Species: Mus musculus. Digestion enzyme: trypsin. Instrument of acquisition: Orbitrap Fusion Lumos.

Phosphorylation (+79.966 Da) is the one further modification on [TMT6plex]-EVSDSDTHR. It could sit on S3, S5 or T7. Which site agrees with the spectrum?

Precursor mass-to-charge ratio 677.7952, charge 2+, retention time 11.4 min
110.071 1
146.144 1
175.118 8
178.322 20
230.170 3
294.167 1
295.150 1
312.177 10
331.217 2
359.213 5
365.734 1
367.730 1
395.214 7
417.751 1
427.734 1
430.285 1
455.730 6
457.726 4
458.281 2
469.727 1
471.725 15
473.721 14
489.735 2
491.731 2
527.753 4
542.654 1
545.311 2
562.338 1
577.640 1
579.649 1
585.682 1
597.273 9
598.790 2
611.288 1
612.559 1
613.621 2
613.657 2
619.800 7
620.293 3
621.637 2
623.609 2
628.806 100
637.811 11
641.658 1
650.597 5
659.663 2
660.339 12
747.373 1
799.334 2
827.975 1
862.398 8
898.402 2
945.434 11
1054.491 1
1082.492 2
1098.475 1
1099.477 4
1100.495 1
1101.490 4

The site turns out to be T7: [TMT6plex]-EVSDSDT[Phospho]HR. Agreement with b5+ at 747.373 and b6+ at 862.398 is found for T7 but not for S5. Modification at T7 explains b3+ at 545.311, b4+ at 660.339 and b6+ at 862.398; modification at S3 does not.

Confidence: 99%
What each peak is: 110.071: imm(H), 175.118: y1+, 230.170: whole tag, 294.167: y2-H2O+, 295.150: y2-NH3+, 312.177: y2+, 331.217: a1+, 359.213: b1+, 395.214: y3-H3PO4+, 430.285: a2+, 458.281: b2+, 545.311: b3+, 597.273: y5-H3PO4+, 628.806: prec-H3PO4++, 660.339: b4+, 747.373: b5+, 799.334: y7-H3PO4+, 862.398: b6+, 898.402: y8-H3PO4+, 945.434: b7-H3PO4+, 1082.492: b8-H3PO4+